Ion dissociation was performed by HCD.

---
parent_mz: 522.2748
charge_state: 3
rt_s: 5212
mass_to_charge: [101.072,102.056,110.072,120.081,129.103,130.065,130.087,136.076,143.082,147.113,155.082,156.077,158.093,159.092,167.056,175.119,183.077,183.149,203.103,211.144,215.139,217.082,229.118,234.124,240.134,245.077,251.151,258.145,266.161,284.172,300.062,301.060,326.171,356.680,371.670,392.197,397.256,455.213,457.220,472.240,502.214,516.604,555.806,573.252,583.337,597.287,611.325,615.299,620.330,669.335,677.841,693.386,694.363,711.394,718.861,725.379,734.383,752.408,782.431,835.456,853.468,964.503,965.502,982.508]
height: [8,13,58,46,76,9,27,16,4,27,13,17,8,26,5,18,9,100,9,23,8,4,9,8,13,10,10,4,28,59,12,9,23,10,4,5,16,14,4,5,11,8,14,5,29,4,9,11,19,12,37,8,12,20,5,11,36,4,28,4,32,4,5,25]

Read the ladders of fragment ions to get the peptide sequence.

The precursor at m/z 522.2748 with charge 3+ has a neutral mass of 1563.803 Da.

We read the y series from the C-terminus, starting from water plus a proton (19.018):
y1 147.113: +128.095 = K
y2 284.172: +137.059 = H
y3 397.256: +113.084 = L/I
y4 583.337: +186.081 = W
y5 711.394: +128.057 = Q
y6 782.431: +71.037 = A
y7 853.468: +71.037 = A
y8 982.508: +129.040 = E
What is left from the last y ion to MH+: 582.30 = an unresolved gap

b series from the N-terminal end, starting value H+ (1.007):
b2 211.144: +210.137 = maybe L/I + P; order not shown
b3 326.171: +115.027 = D
b4 455.213: +129.042 = E

b 455.213 plus y 982.508 differs from the neutral mass plus two protons by 128.10 = K

Partial sequence: [210.137 Da]DEKEAAQWLHK. L stands for leucine or isoleucine, which have the same mass.

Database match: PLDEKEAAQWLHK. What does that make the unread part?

PL weighs 210.137, for the gap of 210.137.
Its calculated mass is 1563.805 Da, and the precursor gives 1563.803.

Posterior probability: 0.99
Peak annotations: y_1 (147.11) | y_2 (284.17) | y_3 (397.26) | y_4 (583.34) | y_5 (711.39) | y_6 (782.43) | y_7 (853.47) | y_8 (982.51) | y_9 2+ (555.81) | y_10 2+ (620.33) | y_11 2+ (677.84) | y_12 2+ (734.38) | b_2 (211.14) | b_3 (326.17) | b_4 (455.21) | b_6 2+ (356.68) | b_7 2+ (392.20) | y_1-H2O (129.10) | y_1-NH3 (130.09) | y_2-H2O (266.16) | y_5-NH3 (694.36) | y_8-H2O (964.50) | y_10-H2O 2+ (611.33) | y_11-NH3 2+ (669.34) | y_12-H2O 2+ (725.38) | a_2 (183.15) | p-NH3 3+ (516.60) | internal-AA (143.08) | internal-DE-CO (217.08) | internal-LD (229.12) | internal-EK-H2O (240.13) | internal-DE (245.08) | internal-LH (251.15) | internal-EK (258.15) | internal-AAQW (457.22) | internal-DEKE (502.21) | Q immonium (101.07) | E immonium (102.06) | H immonium (110.07) | W immonium (159.09) | y_8-H2O isotope (965.50)